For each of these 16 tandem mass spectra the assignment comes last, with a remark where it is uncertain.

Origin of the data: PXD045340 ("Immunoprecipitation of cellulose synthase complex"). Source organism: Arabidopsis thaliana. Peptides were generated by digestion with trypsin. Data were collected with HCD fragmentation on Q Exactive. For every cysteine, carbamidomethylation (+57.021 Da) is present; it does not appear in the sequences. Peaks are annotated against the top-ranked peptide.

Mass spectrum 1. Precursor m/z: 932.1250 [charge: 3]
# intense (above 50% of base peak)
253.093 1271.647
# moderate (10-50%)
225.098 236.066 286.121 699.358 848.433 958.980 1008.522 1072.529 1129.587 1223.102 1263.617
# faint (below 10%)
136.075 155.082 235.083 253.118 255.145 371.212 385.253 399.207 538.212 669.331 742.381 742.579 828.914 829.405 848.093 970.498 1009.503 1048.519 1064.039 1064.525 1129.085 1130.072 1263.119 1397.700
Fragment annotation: 385.253 -> y3; 742.381 -> y6; 970.498 -> y8; 1397.700 -> y12; 699.358 -> y12^2; 828.914 -> y15^2; 958.980 -> y17^2; 1008.522 -> y18^2; 1072.529 -> y19^2; 1129.085 -> y20^2; 1223.102 -> y22^2; 1271.647 -> y23^2; 848.093 -> y23^3; 253.093 -> b2; 538.212 -> b5; 255.145 -> y2-NH3; 1064.039 -> y19-NH3^2; 1263.119 -> y23-NH3^2; 235.083 -> b2-H2O; 225.098 -> a2; 155.082 -> internal PG; 286.121 -> internal PGM; 399.207 -> internal PGMI; 1129.587 -> y20^2 M+1; 1263.617 -> y23-NH3^2 M+1
Top candidate: DHPGMIQVFLGSDGVRDVENNELPR (fairly confident)

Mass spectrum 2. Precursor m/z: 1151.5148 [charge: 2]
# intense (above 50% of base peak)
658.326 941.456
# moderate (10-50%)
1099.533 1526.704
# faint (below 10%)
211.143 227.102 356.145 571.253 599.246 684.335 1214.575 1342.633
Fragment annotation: 658.326 -> y6; 941.456 -> y8; 1099.533 -> y10; 1214.575 -> y11; 1342.633 -> y12; 211.143 -> b2; 1526.704 -> y14-CH4SO; 227.102 -> internal PE; 356.145 -> internal PEE; 599.246 -> internal PEEGW
Top candidate: IPEEGWTM(+15.99)QDGTPWPGNNTR (fairly confident)

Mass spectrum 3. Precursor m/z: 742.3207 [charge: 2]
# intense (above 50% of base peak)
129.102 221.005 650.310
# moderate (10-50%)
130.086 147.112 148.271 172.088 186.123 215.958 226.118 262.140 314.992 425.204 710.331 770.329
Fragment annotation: 147.112 -> y1; 262.140 -> y2; 425.204 -> y3; 650.310 -> y5; 186.123 -> b2; 129.102 -> y1-H2O; 130.086 -> y1-NH3; 226.118 -> b3-NH3; 770.329 -> b8-CH4SO
Top candidate: GKGEEM(+15.99)GEPQYDK (fairly confident)

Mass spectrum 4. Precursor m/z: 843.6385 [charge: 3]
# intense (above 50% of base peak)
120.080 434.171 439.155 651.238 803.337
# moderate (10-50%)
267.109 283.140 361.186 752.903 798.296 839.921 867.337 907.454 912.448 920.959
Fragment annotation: 361.186 -> y3; 867.337 -> y7; 434.171 -> y7^2; 267.109 -> b2; 439.155 -> b4; 651.238 -> b6; 798.296 -> b7; 803.337 -> y7-CH4SO; 120.080 -> imm. F
Top candidate: HEGDPDFEDGDDADFPM(+15.99)M(+15.99)DEGR (fairly confident)

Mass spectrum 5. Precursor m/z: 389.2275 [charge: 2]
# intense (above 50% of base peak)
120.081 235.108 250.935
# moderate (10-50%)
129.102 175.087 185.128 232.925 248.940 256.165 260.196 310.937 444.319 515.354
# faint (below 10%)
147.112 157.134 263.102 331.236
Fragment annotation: 147.112 -> y1; 260.196 -> y2; 331.236 -> y3; 444.319 -> y4; 515.354 -> y5; 263.102 -> b2; 129.102 -> y1-H2O; 235.108 -> a2; 157.134 -> internal AL-CO; 185.128 -> internal AL; 256.165 -> internal ALA; 120.081 -> imm. F
Top candidate: DFALALK (fairly confident)

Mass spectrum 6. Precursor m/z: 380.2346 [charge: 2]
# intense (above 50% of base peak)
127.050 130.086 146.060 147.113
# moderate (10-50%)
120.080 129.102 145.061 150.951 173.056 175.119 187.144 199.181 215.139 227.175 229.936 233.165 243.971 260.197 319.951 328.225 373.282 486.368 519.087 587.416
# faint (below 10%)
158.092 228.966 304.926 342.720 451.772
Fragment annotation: 147.113 -> y1; 260.197 -> y2; 373.282 -> y3; 486.368 -> y4; 587.416 -> y5; 173.056 -> b2; 129.102 -> y1-H2O; 130.086 -> y1-NH3; 342.720 -> y6-H2O^2; 145.061 -> a2; 328.225 -> internal TIL
Top candidate: GDTILIK (fairly confident)

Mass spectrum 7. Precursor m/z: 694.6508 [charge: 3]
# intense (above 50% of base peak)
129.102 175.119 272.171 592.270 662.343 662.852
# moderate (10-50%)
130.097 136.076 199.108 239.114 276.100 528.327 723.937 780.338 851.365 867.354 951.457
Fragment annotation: no assignments
Top candidate: no reliable match

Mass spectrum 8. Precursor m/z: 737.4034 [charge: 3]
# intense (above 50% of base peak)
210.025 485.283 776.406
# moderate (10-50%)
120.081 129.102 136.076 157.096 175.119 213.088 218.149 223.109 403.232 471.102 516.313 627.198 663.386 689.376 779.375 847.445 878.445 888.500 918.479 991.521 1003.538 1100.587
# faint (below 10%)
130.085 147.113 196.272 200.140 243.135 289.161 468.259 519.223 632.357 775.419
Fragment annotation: 147.113 -> y1; 218.149 -> y2; 775.419 -> y7; 888.500 -> y8; 1003.538 -> y9; 1100.587 -> y10; 129.102 -> b2^2; 130.085 -> y1-NH3; 200.140 -> y2-H2O; 120.081 -> imm. F; 136.076 -> imm. Y
Top candidate: KKFETLSYLPDLTDVELAK (fairly confident)

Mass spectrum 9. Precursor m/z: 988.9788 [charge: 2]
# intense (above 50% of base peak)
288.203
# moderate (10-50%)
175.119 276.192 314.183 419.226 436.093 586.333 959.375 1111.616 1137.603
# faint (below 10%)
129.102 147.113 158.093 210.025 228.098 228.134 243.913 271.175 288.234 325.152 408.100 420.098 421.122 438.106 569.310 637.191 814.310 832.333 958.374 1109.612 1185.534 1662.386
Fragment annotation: no assignments
Top candidate: none found

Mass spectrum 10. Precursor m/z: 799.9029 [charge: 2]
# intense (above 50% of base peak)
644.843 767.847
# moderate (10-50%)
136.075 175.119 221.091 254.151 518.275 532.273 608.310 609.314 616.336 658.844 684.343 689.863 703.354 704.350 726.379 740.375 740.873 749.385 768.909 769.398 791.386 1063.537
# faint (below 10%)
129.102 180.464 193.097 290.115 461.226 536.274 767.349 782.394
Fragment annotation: no assignments
Top candidate: no peptide assigned

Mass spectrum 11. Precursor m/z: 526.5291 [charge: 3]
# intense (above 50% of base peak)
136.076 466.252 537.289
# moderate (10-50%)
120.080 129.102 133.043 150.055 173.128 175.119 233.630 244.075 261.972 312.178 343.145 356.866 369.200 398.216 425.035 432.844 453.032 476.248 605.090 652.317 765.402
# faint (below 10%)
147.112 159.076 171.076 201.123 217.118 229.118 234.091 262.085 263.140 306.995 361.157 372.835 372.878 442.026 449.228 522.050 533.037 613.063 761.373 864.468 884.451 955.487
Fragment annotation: no assignments
Top candidate: none found

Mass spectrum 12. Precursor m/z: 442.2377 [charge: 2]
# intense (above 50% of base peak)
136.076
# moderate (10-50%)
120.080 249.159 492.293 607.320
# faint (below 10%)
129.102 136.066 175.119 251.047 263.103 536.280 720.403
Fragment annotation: 175.119 -> y1; 492.293 -> y4; 607.320 -> y5; 720.403 -> y6; 249.159 -> a2; 120.080 -> imm. F; 136.076 -> imm. Y
Top candidate: YLDGFLR (fairly confident)

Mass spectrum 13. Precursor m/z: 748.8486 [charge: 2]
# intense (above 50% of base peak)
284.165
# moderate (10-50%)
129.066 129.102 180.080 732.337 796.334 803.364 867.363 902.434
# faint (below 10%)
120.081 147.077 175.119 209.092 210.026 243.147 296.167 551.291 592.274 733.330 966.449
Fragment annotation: no assignments
Top candidate: none found

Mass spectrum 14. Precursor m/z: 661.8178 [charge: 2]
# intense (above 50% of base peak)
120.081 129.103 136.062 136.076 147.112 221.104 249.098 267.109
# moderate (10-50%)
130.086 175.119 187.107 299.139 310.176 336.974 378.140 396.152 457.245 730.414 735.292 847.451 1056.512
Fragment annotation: 147.112 -> y1; 310.176 -> y2; 457.245 -> y3; 267.109 -> b2; 396.152 -> b3; 129.103 -> y1-H2O; 130.086 -> y1-NH3; 249.098 -> b2-H2O; 378.140 -> b3-H2O; 735.292 -> b6-H2O; 120.081 -> imm. F; 136.076 -> imm. Y
Top candidate: EHEIEDIFYK (fairly confident)

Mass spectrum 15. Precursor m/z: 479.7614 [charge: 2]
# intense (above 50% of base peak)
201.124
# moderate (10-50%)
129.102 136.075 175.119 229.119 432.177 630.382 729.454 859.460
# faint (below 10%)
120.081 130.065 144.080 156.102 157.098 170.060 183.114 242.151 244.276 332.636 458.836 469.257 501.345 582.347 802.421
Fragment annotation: 175.119 -> y1; 469.257 -> y3; 582.347 -> y4; 802.421 -> y6; 859.460 -> y7; 157.098 -> b2; 129.102 -> a2; 120.081 -> imm. F; 136.075 -> imm. Y
Top candidate: VGGYIFFR (fairly confident)

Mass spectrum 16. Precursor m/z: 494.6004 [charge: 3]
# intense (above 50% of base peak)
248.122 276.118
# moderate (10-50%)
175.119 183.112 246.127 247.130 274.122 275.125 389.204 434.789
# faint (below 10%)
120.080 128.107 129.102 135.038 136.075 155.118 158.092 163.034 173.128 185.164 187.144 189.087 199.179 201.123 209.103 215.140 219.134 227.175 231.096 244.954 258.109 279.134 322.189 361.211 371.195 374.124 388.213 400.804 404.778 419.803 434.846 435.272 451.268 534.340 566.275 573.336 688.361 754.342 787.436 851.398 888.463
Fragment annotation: 175.119 -> y1; 566.275 -> y5; 754.342 -> y7; 851.398 -> y8; 209.103 -> b2; 322.189 -> b3; 435.272 -> b4; 534.340 -> b5; 158.092 -> y1-NH3; 275.125 -> y5-NH3^2; 136.075 -> imm. Y
Top candidate: HALIVPPSTGYGNR (leaning)